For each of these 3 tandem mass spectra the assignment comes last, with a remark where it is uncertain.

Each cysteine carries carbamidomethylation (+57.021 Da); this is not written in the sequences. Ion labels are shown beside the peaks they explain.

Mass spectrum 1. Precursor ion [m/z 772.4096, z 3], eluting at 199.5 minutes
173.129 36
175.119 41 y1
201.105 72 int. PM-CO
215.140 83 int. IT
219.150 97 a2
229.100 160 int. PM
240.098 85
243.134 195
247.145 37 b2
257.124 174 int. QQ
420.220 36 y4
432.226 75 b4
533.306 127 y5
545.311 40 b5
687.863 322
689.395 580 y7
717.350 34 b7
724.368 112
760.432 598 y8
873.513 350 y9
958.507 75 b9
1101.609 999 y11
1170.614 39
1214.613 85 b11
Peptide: FVGQLGDLQQQPMIAGVITGSR - firm, 99%
Monoisotopic mass: 2314.2104 Da | Share of listed intensity explained: 82% | Protein match: Phenylalanine--tRNA ligase beta subunit (pheT, Q88K22) | Location: 577-598 | Observed mass: 2314.207 Da

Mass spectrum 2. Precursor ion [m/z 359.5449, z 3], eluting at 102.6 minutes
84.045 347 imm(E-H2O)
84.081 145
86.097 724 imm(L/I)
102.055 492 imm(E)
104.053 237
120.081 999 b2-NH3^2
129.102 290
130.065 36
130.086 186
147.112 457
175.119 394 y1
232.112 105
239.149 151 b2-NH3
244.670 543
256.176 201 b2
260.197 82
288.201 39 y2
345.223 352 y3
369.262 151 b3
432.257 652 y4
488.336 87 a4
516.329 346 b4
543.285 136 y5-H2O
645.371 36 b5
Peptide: VRLFESGLR - firm, 99%
Monoisotopic mass: 1075.6138 Da | Share of listed intensity explained: 71% | Protein match: Phenylalanine--tRNA ligase beta subunit (pheT, Q88K22) | Location: 568-576 | Observed mass: 1075.613 Da

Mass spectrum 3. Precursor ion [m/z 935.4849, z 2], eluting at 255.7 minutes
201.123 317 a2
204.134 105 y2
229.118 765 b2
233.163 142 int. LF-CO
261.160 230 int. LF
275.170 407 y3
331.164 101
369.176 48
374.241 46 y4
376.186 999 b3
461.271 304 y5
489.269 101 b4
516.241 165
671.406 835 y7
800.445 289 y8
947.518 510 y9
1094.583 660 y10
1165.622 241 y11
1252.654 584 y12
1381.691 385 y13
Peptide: DLFLESAFFEPISVAGK - tentative, 50%; alternatively DIFLESAFFEPISVAGK - tentative, 50%
Observed mass: 1868.955 Da

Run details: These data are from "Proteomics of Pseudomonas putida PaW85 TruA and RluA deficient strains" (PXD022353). Biological source: Pseudomonas putida KT2440. Conditions of this sample: strain: PaW85 (KT2440 isogenic); material: whole cells; genotype: wild type; medium: M9 glucose + casamino acids; time: mid-log phase. Protease: trypsin. Spectra were acquired on LTQ Orbitrap XL.